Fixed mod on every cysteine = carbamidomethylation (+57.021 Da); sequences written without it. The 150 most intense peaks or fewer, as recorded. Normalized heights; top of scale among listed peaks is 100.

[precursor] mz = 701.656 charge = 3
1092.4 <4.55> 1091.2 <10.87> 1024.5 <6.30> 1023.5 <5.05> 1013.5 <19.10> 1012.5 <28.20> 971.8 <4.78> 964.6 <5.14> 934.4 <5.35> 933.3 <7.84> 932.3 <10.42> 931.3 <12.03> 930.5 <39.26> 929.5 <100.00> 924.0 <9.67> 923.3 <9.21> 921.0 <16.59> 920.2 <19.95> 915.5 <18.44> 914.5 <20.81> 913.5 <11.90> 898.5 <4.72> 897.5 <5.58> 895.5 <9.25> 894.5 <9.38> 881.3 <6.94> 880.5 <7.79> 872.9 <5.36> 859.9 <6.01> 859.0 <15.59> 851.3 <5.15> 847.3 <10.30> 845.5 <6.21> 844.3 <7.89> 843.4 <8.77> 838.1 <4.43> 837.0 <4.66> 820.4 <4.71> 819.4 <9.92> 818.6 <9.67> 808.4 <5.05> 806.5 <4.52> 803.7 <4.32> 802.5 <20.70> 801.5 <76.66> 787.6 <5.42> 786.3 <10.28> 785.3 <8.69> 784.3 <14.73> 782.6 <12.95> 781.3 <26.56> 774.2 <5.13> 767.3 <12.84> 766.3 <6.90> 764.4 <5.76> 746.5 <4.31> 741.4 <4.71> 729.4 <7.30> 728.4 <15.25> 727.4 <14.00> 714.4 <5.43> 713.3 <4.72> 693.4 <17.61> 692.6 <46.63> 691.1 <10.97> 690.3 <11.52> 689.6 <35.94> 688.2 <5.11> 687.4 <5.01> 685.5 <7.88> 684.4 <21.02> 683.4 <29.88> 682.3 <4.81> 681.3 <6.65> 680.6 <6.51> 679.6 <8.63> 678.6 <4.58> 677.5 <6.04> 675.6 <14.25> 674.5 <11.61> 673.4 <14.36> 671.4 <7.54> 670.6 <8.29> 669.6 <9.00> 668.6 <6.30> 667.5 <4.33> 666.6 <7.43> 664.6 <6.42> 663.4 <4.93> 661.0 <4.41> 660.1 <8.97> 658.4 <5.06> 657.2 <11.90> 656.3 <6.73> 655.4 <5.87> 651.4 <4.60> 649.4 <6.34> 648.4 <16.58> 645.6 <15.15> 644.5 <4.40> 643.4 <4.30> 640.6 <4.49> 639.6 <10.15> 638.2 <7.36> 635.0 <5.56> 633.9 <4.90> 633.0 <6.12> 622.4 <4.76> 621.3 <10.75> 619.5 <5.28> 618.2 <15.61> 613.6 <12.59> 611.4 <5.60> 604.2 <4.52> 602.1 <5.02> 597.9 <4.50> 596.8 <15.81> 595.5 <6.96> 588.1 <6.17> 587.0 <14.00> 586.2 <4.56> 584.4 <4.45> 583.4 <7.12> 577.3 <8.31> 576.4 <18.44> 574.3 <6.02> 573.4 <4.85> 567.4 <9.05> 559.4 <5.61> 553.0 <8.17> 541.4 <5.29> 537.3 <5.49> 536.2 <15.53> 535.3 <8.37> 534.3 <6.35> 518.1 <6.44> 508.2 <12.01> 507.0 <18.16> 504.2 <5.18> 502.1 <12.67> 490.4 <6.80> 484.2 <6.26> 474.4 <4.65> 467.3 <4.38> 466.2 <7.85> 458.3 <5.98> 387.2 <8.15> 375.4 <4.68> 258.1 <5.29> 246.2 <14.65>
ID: CPEDPNAFCPELSKPDVK
Probability correct: 99%
Close rivals: -
Modifications: only the fixed ones
Theoretical neutral mass: 2101.9449 Da
Share of listed intensity explained: 24%
Cleavages seen: 10 of 17
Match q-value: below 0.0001
Measured neutral mass: 2101.946 Da
Peak annotations: 246.2 -> y2, 258.1 -> b2, 387.2 -> b3, 502.1 -> b4, 507.0 -> y9^2+, 587.0 -> y10^2+, 673.4 -> y6, 713.3 -> b6, 784.3 -> b7, 785.3 -> b7 isotope, 786.3 -> y7, 801.5 -> y14^2+, 859.0 -> y15^2+, 929.5 -> b16^2+, 1012.5 -> y9, 1013.5 -> y9 isotope, 1091.2 -> b9, 1092.4 -> b9 isotope

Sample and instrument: Sampled organism(s): Magallana gigas. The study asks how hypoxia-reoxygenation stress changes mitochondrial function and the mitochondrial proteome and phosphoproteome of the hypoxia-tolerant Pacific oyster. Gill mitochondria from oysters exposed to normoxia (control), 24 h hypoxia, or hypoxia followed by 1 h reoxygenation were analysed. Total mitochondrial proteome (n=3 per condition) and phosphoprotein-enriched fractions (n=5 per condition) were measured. Sample details: material: gill mitochondria; extract: phosphoprotein-enriched mitochondrial proteins. Digestion protease: trypsin. MS2 resolution: low (0.5 m/z tolerance).